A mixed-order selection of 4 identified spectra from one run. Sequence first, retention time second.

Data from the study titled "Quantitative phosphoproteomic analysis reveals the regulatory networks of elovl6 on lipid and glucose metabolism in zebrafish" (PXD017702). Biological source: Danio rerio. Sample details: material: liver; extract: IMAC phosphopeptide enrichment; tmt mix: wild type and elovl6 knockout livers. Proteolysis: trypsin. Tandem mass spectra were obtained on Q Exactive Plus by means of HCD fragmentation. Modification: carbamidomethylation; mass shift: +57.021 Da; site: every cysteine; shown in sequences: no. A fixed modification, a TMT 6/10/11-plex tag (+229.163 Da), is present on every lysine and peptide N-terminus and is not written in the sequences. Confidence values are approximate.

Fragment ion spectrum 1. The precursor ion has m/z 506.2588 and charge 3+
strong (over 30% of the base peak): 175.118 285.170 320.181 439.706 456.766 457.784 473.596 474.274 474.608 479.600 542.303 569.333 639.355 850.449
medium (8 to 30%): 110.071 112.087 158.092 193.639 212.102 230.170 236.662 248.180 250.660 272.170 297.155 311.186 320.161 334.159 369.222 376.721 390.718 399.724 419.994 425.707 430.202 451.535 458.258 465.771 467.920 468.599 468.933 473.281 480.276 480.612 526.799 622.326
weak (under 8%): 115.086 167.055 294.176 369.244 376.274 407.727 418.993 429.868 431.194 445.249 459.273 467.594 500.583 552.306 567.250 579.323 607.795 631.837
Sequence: RNS(+79.97)PNPPAAQR
Assignment confidence: 99%
Other possibilities: none close
Peak identities:
  175.118 y1
  445.249 y4
  542.303 y5
  639.355 y6
  320.181 y6 2+
  850.449 y8
  193.639 b1 2+
  250.660 b2 2+
  334.159 b3 2+
  439.706 b5 2+
  607.795 b9 2+
  158.092 y1-NH3
  622.326 y6-NH3
  569.333 b3-H3PO4
  285.170 b3-H3PO4 2+
  390.718 b5-H3PO4 2+
  431.194 b5-NH3 2+
  473.596 prec-H3PO4 3+
  500.583 prec-NH3 3+
  212.102 PN internal
  112.087 imm. R-NH3
  230.170 cleaved tag
tR = 11.6 min

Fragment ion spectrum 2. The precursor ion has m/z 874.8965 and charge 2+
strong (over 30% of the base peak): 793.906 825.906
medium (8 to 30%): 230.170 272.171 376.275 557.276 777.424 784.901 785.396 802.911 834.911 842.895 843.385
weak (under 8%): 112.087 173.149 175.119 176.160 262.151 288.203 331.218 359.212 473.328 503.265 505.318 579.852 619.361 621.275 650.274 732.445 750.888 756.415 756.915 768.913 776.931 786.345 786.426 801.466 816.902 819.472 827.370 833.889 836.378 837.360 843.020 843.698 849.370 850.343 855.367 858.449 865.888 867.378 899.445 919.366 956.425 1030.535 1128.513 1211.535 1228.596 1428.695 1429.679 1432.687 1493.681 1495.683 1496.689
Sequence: EM(+15.99)DNDS(+79.97)INEK
Assignment confidence: 99%
Other possibilities: none close
Peak identities:
  376.275 y1
  505.318 y2
  619.361 y3
  732.445 y4
  899.445 y5
  1128.513 y7
  359.212 b1
  621.275 b3
  850.343 b5
  801.466 y5-H3PO4
  1030.535 y7-H3PO4
  557.276 b3-CH4SO
  786.345 b5-CH4SO
  919.366 b6-H3PO4
  331.218 a1
  825.906 prec-H3PO4 2+
  842.895 prec-CH4SO 2+
  865.888 prec-H2O 2+
  230.170 cleaved tag
tR = 20.2 min

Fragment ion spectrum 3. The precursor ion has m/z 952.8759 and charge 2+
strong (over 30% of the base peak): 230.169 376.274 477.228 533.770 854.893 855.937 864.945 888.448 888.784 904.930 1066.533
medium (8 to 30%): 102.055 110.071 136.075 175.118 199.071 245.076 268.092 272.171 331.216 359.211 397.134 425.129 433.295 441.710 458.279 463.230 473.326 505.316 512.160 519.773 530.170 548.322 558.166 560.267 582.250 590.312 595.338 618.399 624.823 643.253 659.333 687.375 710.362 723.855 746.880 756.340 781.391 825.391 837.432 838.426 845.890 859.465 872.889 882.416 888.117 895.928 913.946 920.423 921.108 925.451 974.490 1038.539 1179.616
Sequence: EVHDDGALLS(+79.97)S(+79.97)EED
Assignment confidence: 99%
Other possibilities: none close
Peak identities:
  359.211 b1
  458.279 b2
  595.338 b3
  710.362 b4
  825.391 b5
  882.416 b6
  477.228 b7 2+
  1066.533 b8
  533.770 b8 2+
  1179.616 b9
  590.312 b9 2+
  245.076 y2-H2O
  624.823 b10-H3PO4 2+
  331.216 a1
  1038.539 a8
  102.055 imm. E
  110.071 imm. H
  230.169 cleaved tag
tR = 34.3 min

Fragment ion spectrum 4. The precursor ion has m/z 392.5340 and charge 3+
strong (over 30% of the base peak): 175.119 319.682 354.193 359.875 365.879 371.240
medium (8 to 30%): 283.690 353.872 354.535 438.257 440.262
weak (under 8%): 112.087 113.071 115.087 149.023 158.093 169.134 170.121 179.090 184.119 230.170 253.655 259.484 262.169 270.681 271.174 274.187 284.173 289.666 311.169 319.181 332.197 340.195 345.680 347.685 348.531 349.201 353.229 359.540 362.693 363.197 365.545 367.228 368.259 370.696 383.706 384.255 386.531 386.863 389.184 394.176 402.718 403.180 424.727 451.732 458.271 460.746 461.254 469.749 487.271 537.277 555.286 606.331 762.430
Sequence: HRDS(+79.97)PVR
Assignment confidence: 99%
Other possibilities: none close
Peak identities:
  175.119 y1
  274.187 y2
  371.240 y3
  367.228 b1
  184.119 b1 2+
  262.169 b2 2+
  319.682 b3 2+
  403.180 b4 2+
  158.093 y1-NH3
  353.229 y3-H2O
  440.262 y4-H3PO4
  555.286 y5-H3PO4
  253.655 b2-NH3 2+
  311.169 b3-NH3 2+
  354.193 b4-H3PO4 2+
  394.176 b4-H2O 2+
  402.718 b5-H3PO4 2+
  359.875 prec-H3PO4 3+
  386.531 prec-H2O 3+
  112.087 imm. R-NH3
  230.170 cleaved tag
  386.863 prec-H2O 3+ iso1
tR = 5.3 min